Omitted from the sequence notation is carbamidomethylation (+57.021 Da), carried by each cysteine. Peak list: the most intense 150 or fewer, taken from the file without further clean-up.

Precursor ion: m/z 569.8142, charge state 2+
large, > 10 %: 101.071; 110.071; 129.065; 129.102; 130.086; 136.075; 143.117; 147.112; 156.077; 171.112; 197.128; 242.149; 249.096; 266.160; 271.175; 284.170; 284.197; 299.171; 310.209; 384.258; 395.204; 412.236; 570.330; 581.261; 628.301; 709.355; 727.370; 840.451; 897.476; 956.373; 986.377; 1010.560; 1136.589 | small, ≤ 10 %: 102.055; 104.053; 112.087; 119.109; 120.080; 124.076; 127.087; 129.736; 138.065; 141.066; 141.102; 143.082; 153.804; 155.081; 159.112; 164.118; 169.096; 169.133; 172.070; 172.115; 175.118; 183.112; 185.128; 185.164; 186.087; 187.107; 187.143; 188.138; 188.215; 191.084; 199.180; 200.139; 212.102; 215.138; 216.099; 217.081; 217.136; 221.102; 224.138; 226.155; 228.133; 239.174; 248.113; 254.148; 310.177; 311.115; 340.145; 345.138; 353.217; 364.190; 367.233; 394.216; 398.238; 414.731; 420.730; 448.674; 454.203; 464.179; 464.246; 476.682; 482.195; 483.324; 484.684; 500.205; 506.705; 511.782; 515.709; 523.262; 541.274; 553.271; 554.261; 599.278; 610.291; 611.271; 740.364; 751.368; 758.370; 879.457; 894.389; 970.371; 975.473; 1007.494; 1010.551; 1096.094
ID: GALGLVSEQHK (confidence 0.99)
PTMs: none
Elemental formula: C49H83N15O16
Calculated monoisotopic mass: 1137.6142 Da
Precursor error: -0.3 ppm
Bond coverage: 8 of 10
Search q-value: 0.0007
Stretches of unproven order: G1-A2, E8-Q9
Assignments:
mz,ion
147.112,y1
284.170,y2
541.274,y4
628.301,y5
727.370,y6
364.190,y6++
840.451,y7
420.730,y7++
897.476,y8
1010.560,y9
129.065,b2
242.149,b3
299.171,b4
129.102,y1-H2O
130.086,y1-NH3
266.160,y2-H2O
394.216,y3-H2O
395.204,y3-NH3
523.262,y4-H2O
610.291,y5-H2O
611.271,y5-NH3
709.355,y6-H2O
879.457,y8-H2O
224.138,b3-H2O
101.071,a2
271.175,a4
143.117,internal-LG-CO
159.112,internal-VS-CO
169.096,internal-VS-H2O
171.112,internal-LG
185.128,internal-AL
187.107,internal-VS
217.081,internal-SE
284.197,internal-LGL
345.138,internal-SEQ
482.195,internal-SEQH
102.055,immonium E
110.071,immonium H
172.115,internal-LG isotope

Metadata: Cleavage enzyme: trypsin. Source instrument: Q Exactive. Fragment peaks have been charge-reduced to 1+ wherever their charge could be determined.